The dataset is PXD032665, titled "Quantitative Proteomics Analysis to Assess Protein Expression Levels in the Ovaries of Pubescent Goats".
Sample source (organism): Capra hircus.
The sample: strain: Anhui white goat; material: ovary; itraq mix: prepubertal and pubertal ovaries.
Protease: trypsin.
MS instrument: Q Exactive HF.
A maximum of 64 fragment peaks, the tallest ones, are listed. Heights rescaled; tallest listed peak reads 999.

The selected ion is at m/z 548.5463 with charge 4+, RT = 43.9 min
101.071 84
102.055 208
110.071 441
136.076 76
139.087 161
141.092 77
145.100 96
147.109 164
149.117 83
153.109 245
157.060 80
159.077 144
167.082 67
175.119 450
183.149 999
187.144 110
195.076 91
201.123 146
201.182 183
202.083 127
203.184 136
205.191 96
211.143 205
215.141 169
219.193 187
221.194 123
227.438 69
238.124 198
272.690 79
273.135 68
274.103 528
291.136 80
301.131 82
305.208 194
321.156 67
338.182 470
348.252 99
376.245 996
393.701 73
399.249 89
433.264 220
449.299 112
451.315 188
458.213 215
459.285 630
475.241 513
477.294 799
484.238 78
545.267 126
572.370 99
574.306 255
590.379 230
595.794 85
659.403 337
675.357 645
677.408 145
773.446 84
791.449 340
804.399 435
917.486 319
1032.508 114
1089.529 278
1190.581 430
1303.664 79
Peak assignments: E immonium (102.055), H immonium (110.071), Y immonium (136.076), int TG (159.077), y1 (175.119), int PI-CO (183.149), int TI-CO (187.144), int IS (201.123), int SN (202.083), int PI (211.143), int TI (215.141), y3^2 (238.124), int HY-CO (273.135), int TGD (274.103), int HY (301.131), y2-NH3 (321.156), y2 (338.182), a1 (348.252), b1 (376.245), y6-H2O^2 (393.701), a2 (449.299), y3-NH3 (458.213), b2-H2O (459.285), y3 (475.241), b2 (477.294), int PITGD (484.238), y9^2 (545.267), b3-H2O (572.370), y4 (574.306), b3 (590.379), y10^2 (595.794), b4-H2O (659.403), y5 (675.357), b4 (677.408), b5-H2O (773.446), b5 (791.449), y6 (804.399), y7 (917.486), y8 (1032.508), y9 (1089.529), y10 (1190.581), y11 (1303.664)
Possible identities:
  [iTRAQ8plex]-ATISNPITGDLETVHYR	0.99
Elemental formula: C89[13C]7H155N26[15N]O31
Precursor mass error: -1.2 ppm
Explained intensity: 81%
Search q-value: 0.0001
Precursor neutral mass: 2190.156 Da